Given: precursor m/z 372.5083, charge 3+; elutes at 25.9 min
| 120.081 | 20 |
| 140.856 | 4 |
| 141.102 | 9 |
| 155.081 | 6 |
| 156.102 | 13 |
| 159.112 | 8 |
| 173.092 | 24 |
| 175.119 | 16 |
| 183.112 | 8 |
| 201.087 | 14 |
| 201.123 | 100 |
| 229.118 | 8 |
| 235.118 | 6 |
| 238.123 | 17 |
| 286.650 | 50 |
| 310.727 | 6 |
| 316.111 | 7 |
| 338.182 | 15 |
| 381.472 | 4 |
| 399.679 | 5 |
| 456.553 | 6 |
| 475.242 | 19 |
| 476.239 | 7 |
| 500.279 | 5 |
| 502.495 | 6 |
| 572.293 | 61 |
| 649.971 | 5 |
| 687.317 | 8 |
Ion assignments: a2+ at 201.12, y4+ at 572.29, y4++ at 286.65, internal AE-CO at 173.09, y3+ at 475.24, y3++ at 238.12, y1+ at 175.12, y2+ at 338.18, internal AE at 201.09, b2+ at 229.12, y5+ at 687.32, internal AED at 316.11, internal PH at 235.12, y6-H2O++ at 399.68
Likeliest peptide: DIAEDPHYR [secure]
Modifications: none | Bond coverage: 6 of 8 | Source protein: L-carnitine dehydratase/bile acid-inducible protein (Rmet_2125, Q1LLH2) | Neutral mass: 1114.503 Da | Stretches of unproven order: D1-I2, A3-E4

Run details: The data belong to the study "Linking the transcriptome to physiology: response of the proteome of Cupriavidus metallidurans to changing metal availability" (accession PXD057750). The biological material was derived from Cupriavidus metallidurans CH34. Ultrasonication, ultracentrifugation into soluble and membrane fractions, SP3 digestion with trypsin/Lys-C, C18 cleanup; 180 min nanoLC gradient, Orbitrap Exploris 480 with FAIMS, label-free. Sample details: medium: Tris-buffered mineral salt medium with sodium gluconate. The protease here was trypsin. MS/MS on Orbitrap Exploris 480, fragmentation by HCD.